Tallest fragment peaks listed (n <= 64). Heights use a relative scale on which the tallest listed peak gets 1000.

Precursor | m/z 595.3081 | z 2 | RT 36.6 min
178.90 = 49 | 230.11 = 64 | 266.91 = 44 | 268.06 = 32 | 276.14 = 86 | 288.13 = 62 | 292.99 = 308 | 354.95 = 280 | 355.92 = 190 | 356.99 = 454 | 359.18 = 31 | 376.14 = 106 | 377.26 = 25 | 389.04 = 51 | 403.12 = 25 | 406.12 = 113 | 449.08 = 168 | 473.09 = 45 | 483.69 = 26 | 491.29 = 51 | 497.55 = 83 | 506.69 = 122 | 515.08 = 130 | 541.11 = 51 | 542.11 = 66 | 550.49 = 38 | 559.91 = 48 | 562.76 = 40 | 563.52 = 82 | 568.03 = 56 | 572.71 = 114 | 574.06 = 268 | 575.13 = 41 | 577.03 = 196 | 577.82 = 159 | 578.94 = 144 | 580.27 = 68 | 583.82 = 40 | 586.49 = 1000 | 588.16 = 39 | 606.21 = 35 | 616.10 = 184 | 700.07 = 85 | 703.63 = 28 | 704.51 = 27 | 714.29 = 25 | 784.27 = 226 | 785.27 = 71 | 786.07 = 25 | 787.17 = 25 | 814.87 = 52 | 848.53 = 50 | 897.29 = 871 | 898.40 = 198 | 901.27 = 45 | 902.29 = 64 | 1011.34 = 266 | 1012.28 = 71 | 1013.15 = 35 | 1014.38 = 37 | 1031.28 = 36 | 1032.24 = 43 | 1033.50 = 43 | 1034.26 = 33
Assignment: [TMT6plex]-ENTPLLNC[Carbamidomethyl]
Confidence: 0.98
Modifications: a TMT 6/10/11-plex tag on the N-terminus and carbamidomethylation on C8 | Monoisotopic mass: 1188.6012 Da | Mass error: +0.4 ppm | Explained intensity: 51% | Cleavages seen: 6 of 7 | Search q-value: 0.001 | From protein: Ephrin-B2 (EFNB2, P52799) | Position in protein: 94-101 | Species: Homo sapiens | Observed mass: 1188.602 Da
Assigned peaks:
m/z 178.90: y1
m/z 292.99: y2
m/z 359.18: b1
m/z 389.04: y3-NH3
m/z 406.12: y3
m/z 473.09: b2
m/z 574.06: b3
m/z 575.13: b3 iso1
m/z 586.49: precursor-H2O^2
m/z 616.10: y5
m/z 700.07: y6-NH3
m/z 784.27: b5
m/z 785.27: b5 iso1
m/z 897.29: b6
m/z 898.40: b6 iso1
m/z 1011.34: b7
m/z 1012.28: b7 iso1

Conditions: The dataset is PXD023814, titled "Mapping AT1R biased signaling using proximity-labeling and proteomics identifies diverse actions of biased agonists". Source species: Homo sapiens. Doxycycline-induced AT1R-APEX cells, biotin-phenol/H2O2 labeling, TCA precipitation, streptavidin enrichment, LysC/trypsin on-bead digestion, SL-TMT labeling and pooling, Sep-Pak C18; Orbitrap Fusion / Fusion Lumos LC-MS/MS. Sample conditions: material: cells (streptavidin-enriched proximity-labeled proteins); genotype: doxycycline-inducible AT1R-APEX overexpression; extract: biotin-streptavidin enrichment; method: TMT multiplexed labeling, Orbitrap. Proteolytic enzyme: trypsin. Fragmented by CID. Fragment m/z values are accurate only to about 0.5.